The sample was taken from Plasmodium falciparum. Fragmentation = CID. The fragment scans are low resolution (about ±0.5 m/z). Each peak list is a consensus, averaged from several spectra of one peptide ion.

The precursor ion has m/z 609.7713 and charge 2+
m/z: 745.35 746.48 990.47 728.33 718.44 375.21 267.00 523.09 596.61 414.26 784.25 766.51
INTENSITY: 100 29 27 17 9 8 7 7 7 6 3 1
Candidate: NNNMVPMENR, 60%
Marked peaks: 745.35 y(6), 990.47 y(8), 728.33 y(6)-17, 784.25 b(7)-17, 746.48 y(6) M+1